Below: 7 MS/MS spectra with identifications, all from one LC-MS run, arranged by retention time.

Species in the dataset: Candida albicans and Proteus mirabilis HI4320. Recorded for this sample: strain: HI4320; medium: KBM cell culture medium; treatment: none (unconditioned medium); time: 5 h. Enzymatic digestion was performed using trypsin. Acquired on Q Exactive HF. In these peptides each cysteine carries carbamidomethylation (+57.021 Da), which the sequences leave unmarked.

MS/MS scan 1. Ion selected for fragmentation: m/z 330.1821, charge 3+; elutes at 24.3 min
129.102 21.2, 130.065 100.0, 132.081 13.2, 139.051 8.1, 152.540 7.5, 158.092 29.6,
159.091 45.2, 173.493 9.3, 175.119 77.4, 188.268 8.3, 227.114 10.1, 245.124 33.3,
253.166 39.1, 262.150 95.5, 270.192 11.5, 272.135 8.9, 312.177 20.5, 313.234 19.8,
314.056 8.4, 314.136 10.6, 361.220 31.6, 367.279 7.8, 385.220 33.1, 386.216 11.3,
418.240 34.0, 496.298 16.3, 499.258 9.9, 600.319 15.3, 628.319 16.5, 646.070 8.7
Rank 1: LRDWGVSR
How sure: secure
Monoisotopic mass: 987.5250 Da
Mass error: -0.5 ppm
Bonds covered: 6 of 7
Observed mass: 987.524 Da
Labelled peaks:
129.102 21.2 ?, 130.065 100.0 ?, 132.081 13.2 ?, 139.051 8.1 ?, 152.540 7.5 ?, 158.092 29.6 y1-NH3,
159.091 45.2 imm W, 173.493 9.3 ?, 175.119 77.4 y1, 188.268 8.3 ?, 227.114 10.1 ?, 245.124 33.3 y2-NH3,
253.166 39.1 b2-NH3, 262.150 95.5 y2, 270.192 11.5 b2, 272.135 8.9 int RD, 312.177 20.5 ?, 313.234 19.8 ?,
314.056 8.4 ?, 314.136 10.6 ?, 361.220 31.6 y3, 367.279 7.8 ?, 385.220 33.1 b3, 386.216 11.3 ?,
418.240 34.0 y4, 496.298 16.3 ?, 499.258 9.9 ?, 600.319 15.3 ?, 628.319 16.5 b5, 646.070 8.7 ?

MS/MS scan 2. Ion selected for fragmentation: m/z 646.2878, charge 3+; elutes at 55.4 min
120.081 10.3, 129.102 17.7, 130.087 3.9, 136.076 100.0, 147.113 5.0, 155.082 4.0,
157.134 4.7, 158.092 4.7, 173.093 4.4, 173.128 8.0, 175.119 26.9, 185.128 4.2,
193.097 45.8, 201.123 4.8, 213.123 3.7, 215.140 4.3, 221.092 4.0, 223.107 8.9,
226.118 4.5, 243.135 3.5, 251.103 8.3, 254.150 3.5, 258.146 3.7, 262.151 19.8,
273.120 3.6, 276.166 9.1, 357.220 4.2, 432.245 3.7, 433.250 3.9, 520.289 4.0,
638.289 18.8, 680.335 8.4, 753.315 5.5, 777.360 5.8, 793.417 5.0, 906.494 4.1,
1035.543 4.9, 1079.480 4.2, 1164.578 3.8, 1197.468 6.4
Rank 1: GYYSIRPSMEDGQYDR
How sure: probable
Monoisotopic mass: 1935.8421 Da
Mass error: -0.3 ppm
Bonds covered: 5 of 15
Observed mass: 1935.842 Da
Labelled peaks:
120.081 10.3 ?, 129.102 17.7 ?, 130.087 3.9 ?, 136.076 100.0 imm Y, 147.113 5.0 ?, 155.082 4.0 ?,
157.134 4.7 ?, 158.092 4.7 y1-NH3, 173.093 4.4 ?, 173.128 8.0 int SI-CO, 175.119 26.9 y1, 185.128 4.2 ?,
193.097 45.8 a2, 201.123 4.8 int SI, 213.123 3.7 ?, 215.140 4.3 ?, 221.092 4.0 b2, 223.107 8.9 int YS-CO,
226.118 4.5 ?, 243.135 3.5 ?, 251.103 8.3 int YS, 254.150 3.5 ?, 258.146 3.7 ?, 262.151 19.8 ?,
273.120 3.6 y2-NH3, 276.166 9.1 ?, 357.220 4.2 ?, 432.245 3.7 ?, 433.250 3.9 ?, 520.289 4.0 int YSIR,
638.289 18.8 y5, 680.335 8.4 ?, 753.315 5.5 y6, 777.360 5.8 y13++, 793.417 5.0 ?, 906.494 4.1 ?,
1035.543 4.9 ?, 1079.480 4.2 ?, 1164.578 3.8 ?, 1197.468 6.4 ?

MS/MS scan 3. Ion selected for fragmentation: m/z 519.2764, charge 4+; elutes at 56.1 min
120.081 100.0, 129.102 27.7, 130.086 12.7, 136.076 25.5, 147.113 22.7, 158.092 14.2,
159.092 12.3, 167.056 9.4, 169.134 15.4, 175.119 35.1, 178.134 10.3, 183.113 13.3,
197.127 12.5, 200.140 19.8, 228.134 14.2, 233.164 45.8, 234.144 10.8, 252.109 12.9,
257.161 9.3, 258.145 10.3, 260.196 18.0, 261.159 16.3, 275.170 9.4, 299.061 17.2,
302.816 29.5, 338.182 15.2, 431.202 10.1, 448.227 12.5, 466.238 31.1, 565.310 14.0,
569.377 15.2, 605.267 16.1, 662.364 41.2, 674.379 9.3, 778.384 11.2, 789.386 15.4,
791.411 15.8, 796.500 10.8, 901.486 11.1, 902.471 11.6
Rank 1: QVQHELALHNIEPVQYR
How sure: probable
Monoisotopic mass: 2073.0756 Da
Mass error: +0.4 ppm
Bonds covered: 7 of 16
Observed mass: 2073.076 Da
Labelled peaks:
120.081 100.0 ?, 129.102 27.7 ?, 130.086 12.7 ?, 136.076 25.5 imm Y, 147.113 22.7 ?, 158.092 14.2 y1-NH3,
159.092 12.3 ?, 167.056 9.4 ?, 169.134 15.4 ?, 175.119 35.1 y1, 178.134 10.3 ?, 183.113 13.3 ?,
197.127 12.5 ?, 200.140 19.8 a2, 228.134 14.2 b2, 233.164 45.8 ?, 234.144 10.8 ?, 252.109 12.9 ?,
257.161 9.3 ?, 258.145 10.3 ?, 260.196 18.0 ?, 261.159 16.3 ?, 275.170 9.4 ?, 299.061 17.2 ?,
302.816 29.5 ?, 338.182 15.2 y2, 431.202 10.1 ?, 448.227 12.5 ?, 466.238 31.1 y3, 565.310 14.0 y4,
569.377 15.2 ?, 605.267 16.1 b5-NH3, 662.364 41.2 y5, 674.379 9.3 ?, 778.384 11.2 ?, 789.386 15.4 b7-NH3,
791.411 15.8 y6, 796.500 10.8 ?, 901.486 11.1 b8-H2O, 902.471 11.6 b8-NH3

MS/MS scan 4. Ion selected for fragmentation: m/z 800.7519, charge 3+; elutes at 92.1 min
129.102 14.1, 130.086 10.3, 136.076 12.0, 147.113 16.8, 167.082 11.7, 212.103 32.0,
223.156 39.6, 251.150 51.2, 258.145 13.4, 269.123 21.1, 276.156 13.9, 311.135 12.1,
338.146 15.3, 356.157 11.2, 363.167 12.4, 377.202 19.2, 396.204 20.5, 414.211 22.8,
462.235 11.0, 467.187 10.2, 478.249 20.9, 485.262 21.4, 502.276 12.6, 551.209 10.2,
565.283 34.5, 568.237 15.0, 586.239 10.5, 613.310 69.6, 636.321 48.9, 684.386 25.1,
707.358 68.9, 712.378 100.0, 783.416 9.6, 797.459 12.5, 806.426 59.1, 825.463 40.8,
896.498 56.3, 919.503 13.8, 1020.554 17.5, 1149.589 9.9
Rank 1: HIYAQVIAPNGSETLVAASTTEK
How sure: secure
Monoisotopic mass: 2399.2333 Da
Mass error: +0.3 ppm
Bonds covered: 17 of 22
Observed mass: 2399.234 Da
Labelled peaks:
129.102 14.1 y1-H2O, 130.086 10.3 y1-NH3, 136.076 12.0 imm Y, 147.113 16.8 y1, 167.082 11.7 ?, 212.103 32.0 int PN,
223.156 39.6 a2, 251.150 51.2 b2, 258.145 13.4 y2-H2O, 269.123 21.1 int PNG, 276.156 13.9 y2, 311.135 12.1 ?,
338.146 15.3 ?, 356.157 11.2 int PNGS, 363.167 12.4 int YAQ, 377.202 19.2 y3, 396.204 20.5 b3-H2O, 414.211 22.8 b3,
462.235 11.0 int YAQV, 467.187 10.2 ?, 478.249 20.9 y4, 485.262 21.4 ?, 502.276 12.6 ?, 551.209 10.2 ?,
565.283 34.5 y5, 568.237 15.0 ?, 586.239 10.5 ?, 613.310 69.6 b5, 636.321 48.9 y6, 684.386 25.1 a6,
707.358 68.9 y7, 712.378 100.0 b6, 783.416 9.6 ?, 797.459 12.5 ?, 806.426 59.1 y8, 825.463 40.8 b7,
896.498 56.3 b8, 919.503 13.8 y9, 1020.554 17.5 y10, 1149.589 9.9 y11

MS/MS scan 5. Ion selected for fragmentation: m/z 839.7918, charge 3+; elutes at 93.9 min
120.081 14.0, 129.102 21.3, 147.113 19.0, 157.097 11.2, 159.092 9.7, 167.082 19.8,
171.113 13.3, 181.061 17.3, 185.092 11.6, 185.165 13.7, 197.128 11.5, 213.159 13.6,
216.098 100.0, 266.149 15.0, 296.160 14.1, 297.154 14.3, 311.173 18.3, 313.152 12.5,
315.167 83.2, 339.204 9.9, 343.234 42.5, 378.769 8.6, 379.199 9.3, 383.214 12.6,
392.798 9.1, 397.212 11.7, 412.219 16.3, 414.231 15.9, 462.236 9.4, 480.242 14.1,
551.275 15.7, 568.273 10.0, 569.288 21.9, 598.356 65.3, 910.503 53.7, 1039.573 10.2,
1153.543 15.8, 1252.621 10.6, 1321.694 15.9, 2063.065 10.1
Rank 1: SQVVITPPTTTAPSVQPSQPSAPVK
How sure: probable
Monoisotopic mass: 2516.3486 Da
Mass error: +2.0 ppm
Bonds covered: 7 of 24
Observed mass: 2516.354 Da
Labelled peaks:
120.081 14.0 ?, 129.102 21.3 y1-H2O, 147.113 19.0 y1, 157.097 11.2 int PS-CO, 159.092 9.7 ?, 167.082 19.8 int PS-H2O,
171.113 13.3 ?, 181.061 17.3 ?, 185.092 11.6 int PS, 185.165 13.7 int VI-CO, 197.128 11.5 int PV, 213.159 13.6 int VI,
216.098 100.0 b2, 266.149 15.0 ?, 296.160 14.1 int TPP, 297.154 14.3 b3-H2O, 311.173 18.3 ?, 313.152 12.5 int QPS,
315.167 83.2 b3, 339.204 9.9 ?, 343.234 42.5 y3, 378.769 8.6 ?, 379.199 9.3 ?, 383.214 12.6 ?,
392.798 9.1 ?, 397.212 11.7 b4-NH3, 412.219 16.3 int PSVQ, 414.231 15.9 b4, 462.236 9.4 ?, 480.242 14.1 ?,
551.275 15.7 ?, 568.273 10.0 int PSQPSA, 569.288 21.9 ?, 598.356 65.3 y6, 910.503 53.7 y9, 1039.573 10.2 ?,
1153.543 15.8 ?, 1252.621 10.6 ?, 1321.694 15.9 ?, 2063.065 10.1 ?

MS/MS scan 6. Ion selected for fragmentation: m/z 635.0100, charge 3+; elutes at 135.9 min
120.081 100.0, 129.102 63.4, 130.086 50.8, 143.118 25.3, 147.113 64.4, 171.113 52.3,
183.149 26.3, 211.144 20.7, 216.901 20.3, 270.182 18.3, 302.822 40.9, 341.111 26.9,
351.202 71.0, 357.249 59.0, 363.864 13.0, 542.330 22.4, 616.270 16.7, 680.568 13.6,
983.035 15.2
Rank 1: VAVFSTGDELQTIGQPLK
How sure: probable
Monoisotopic mass: 1902.0098 Da
Mass error: -0.9 ppm
Bonds covered: 5 of 17
Observed mass: 1902.008 Da
Labelled peaks:
120.081 100.0 imm F, 129.102 63.4 y1-H2O, 130.086 50.8 y1-NH3, 143.118 25.3 a2, 147.113 64.4 y1, 171.113 52.3 b2,
183.149 26.3 int PL-CO, 211.144 20.7 int PL, 216.901 20.3 ?, 270.182 18.3 b3, 302.822 40.9 ?, 341.111 26.9 ?,
351.202 71.0 ?, 357.249 59.0 y3, 363.864 13.0 ?, 542.330 22.4 y5, 616.270 16.7 ?, 680.568 13.6 ?,
983.035 15.2 ?

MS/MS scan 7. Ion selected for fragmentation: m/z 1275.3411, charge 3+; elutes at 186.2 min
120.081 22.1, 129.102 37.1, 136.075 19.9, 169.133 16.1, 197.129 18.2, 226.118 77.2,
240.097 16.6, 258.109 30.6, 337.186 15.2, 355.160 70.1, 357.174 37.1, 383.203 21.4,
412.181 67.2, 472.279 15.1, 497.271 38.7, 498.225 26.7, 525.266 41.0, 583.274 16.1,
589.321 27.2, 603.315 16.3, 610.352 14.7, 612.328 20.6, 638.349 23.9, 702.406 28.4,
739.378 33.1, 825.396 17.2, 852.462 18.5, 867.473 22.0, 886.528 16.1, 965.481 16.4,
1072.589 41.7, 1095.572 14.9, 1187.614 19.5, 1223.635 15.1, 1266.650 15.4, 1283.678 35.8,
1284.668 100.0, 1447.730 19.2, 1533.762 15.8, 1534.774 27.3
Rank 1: QEVKPWVDLQIVAFPQEGILSYPNGEALLEEALK
How sure: probable
Monoisotopic mass: 3823.0084 Da
Mass error: -1.8 ppm
Bonds covered: 11 of 33
Observed mass: 3823.001 Da
Labelled peaks:
120.081 22.1 imm F, 129.102 37.1 y1-H2O, 136.075 19.9 imm Y, 169.133 16.1 ?, 197.129 18.2 ?, 226.118 77.2 ?,
240.097 16.6 b2-H2O, 258.109 30.6 b2, 337.186 15.2 ?, 355.160 70.1 int PQE, 357.174 37.1 b3, 383.203 21.4 ?,
412.181 67.2 int PQEG, 472.279 15.1 ?, 497.271 38.7 ?, 498.225 26.7 ?, 525.266 41.0 int PQEGI, 583.274 16.1 ?,
589.321 27.2 y5, 603.315 16.3 b10-H2O++, 610.352 14.7 ?, 612.328 20.6 b10++, 638.349 23.9 int PQEGIL, 702.406 28.4 y6,
739.378 33.1 int PWVDLQ, 825.396 17.2 ?, 852.462 18.5 ?, 867.473 22.0 b7, 886.528 16.1 y8, 965.481 16.4 b8-NH3,
1072.589 41.7 y10, 1095.572 14.9 b9, 1187.614 19.5 ?, 1223.635 15.1 b10, 1266.650 15.4 y12-NH3, 1283.678 35.8 y12,
1284.668 100.0 ?, 1447.730 19.2 ?, 1533.762 15.8 y14, 1534.774 27.3 y14 iso1